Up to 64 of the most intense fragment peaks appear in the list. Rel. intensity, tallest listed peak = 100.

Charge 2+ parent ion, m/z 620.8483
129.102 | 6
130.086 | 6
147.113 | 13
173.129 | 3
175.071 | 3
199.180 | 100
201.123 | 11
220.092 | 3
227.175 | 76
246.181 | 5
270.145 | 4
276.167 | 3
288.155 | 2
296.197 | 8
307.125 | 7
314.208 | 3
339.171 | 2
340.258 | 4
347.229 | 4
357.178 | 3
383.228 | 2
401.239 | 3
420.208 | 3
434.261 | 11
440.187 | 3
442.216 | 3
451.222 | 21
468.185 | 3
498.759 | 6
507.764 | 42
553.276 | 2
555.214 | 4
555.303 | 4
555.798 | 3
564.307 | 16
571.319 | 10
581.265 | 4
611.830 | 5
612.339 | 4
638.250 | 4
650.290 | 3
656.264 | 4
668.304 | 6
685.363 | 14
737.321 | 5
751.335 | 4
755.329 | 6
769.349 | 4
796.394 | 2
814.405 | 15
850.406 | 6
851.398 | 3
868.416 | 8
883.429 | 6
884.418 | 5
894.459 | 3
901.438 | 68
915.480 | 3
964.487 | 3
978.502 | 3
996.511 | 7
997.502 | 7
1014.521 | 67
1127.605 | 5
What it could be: {"LLLSENHSTVK": "secure"}
Modifications: none
Formula: C54H93N15O18
Calculated mass: 1239.6823 Da
Matched intensity: 84%
Bonds covered: 10 of 10
Peaks accounted for:
- y(1)+, 147.113
- y(2)+, 246.181
- y(3)+, 347.229
- y(4)+, 434.261
- y(5)+, 571.319
- y(6)+, 685.363
- y(7)+, 814.405
- y(8)+, 901.438
- y(8)++, 451.222
- y(9)+, 1014.521
- y(9)++, 507.764
- y(10)+, 1127.605
- y(10)++, 564.307
- b(2)+, 227.175
- b(3)+, 340.258
- y(1)-H2O+, 129.102
- y(1)-NH3+, 130.086
- y(7)-H2O+, 796.394
- y(8)-H2O+, 883.429
- y(8)-NH3+, 884.418
- y(8)-H2O++, 442.216
- y(9)-H2O+, 996.511
- y(9)-NH3+, 997.502
- y(9)-H2O++, 498.759
- y(10)-H2O++, 555.303
- y(10)-NH3++, 555.798
- a(2)+, 199.180
- precursor-NH3++, 612.339
- int LS-CO, 173.129
- int LS, 201.123
- int STV-H2O, 270.145
- int STV, 288.155
- int LLS-H2O, 296.197
- int LLS, 314.208
- int NHST, 440.187
- int SENH, 468.185

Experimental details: Experimental condition: run type: standard. Ions fragmented via HCD. Material: synthetic peptides.